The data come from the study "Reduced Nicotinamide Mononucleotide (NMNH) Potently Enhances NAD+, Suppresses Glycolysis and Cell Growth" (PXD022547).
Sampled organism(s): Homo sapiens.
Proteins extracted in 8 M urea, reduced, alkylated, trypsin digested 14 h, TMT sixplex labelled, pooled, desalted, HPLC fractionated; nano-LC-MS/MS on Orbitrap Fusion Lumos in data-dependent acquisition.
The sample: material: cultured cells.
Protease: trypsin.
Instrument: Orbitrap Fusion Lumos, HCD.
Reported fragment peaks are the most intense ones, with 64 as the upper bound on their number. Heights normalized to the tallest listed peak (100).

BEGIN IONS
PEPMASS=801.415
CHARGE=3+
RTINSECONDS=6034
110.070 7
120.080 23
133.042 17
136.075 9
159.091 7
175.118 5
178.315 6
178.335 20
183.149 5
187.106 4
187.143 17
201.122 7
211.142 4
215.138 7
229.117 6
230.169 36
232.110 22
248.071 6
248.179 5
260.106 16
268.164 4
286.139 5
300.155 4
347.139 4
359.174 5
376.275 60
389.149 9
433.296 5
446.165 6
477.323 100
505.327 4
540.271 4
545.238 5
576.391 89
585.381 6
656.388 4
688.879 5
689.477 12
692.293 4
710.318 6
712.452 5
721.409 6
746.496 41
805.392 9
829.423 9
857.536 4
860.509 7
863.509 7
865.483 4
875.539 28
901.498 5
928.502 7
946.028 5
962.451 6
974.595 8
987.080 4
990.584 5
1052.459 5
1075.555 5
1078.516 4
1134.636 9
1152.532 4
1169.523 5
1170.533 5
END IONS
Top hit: TLTSC[+57.0215]FLSC[+57.0215]VVC[+57.0215]VEGIVTK[+229.1629] (0.99)
Mods: carbamidomethylation on C5, carbamidomethylation on C9, carbamidomethylation on C12 and a TMT 6/10/11-plex tag on K19
Matched intensity: 73%
Cleavages seen: 10 of 18
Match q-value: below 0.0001
Protein match: DNA replication licensing factor MCM3 (MCM3, P25205)
Location: 115-133
Organism: Homo sapiens
Order taken from the database: T1-L2, T3-F6, L7-V10, C12-V13
Peaks accounted for:
ion	m/z
imm(F)	120.080
imm(C(cam))	133.042
a2+	187.143
internal-LS	201.122
b2+	215.138
internal-VE	229.117
cleaved tag	230.169
internal-C[+57.0215]V-CO	232.110
internal-SC[+57.0215]	248.071
internal-C[+57.0215]V	260.106
internal-VEG	286.139
internal-EGI	300.155
internal-SC[+57.0215]V	347.139
internal-C[+57.0215]VV	359.174
y1+	376.275
internal-C[+57.0215]VE	389.149
y2+	477.323
b5-H2O+	545.238
y3+	576.391
y4+	689.477
b6+	710.318
y5+	746.496
b7-H2O+	805.392
y6-H2O+	857.536
y6+	875.539
b9-H2O+	1052.459
y8+	1134.636
b10+	1169.523
b10+ 13C	1170.533